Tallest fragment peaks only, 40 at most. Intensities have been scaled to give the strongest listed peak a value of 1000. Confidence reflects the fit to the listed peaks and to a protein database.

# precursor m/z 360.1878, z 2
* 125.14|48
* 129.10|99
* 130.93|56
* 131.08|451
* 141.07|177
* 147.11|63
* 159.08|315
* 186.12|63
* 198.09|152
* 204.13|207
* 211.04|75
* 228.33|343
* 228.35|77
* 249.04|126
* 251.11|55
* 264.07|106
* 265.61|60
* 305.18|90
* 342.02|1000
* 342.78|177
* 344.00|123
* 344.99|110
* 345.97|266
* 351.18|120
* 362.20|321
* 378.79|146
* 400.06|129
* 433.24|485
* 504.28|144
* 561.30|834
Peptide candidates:
1) GTGAAGTGK: 99%
Mods: none
Elemental formula: C28H50N10O12
Precursor mass error: +0.1 ppm
Bond coverage: 7 of 8
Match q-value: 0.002
Species: Kingella kingae
Neutral mass: 718.361 Da
Order not fixed by the main ion series: G1-T2
Assigned peaks: 129.10 (y(1)-H2O), 131.08 (a(2)), 141.07 (b(2)-H2O), 147.11 (y(1)), 159.08 (b(2)), 186.12 (y(2)-H2O), 198.09 (b(3)-H2O), 204.13 (y(2)), 305.18 (y(3)), 351.18 (prec-H2O 2+), 362.20 (y(4)), 433.24 (y(5)), 504.28 (y(6)), 561.30 (y(7))

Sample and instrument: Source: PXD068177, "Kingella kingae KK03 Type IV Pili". The origin of the sample is Kingella kingae PYKK081. Proteomic identification of proteins in purified type IV pili from wild-type Kingella kingae strain KK03, used to find the minor pilins that make up the pilus. A single pilus preparation was analysed; the rest of the study used genetics, adherence, motility and transformation assays. Sample details: strain: KK03; genotype: wild type; material: purified type IV pili; medium: chocolate agar. Digested with trypsin. These spectra were measured on Orbitrap Exploris 480.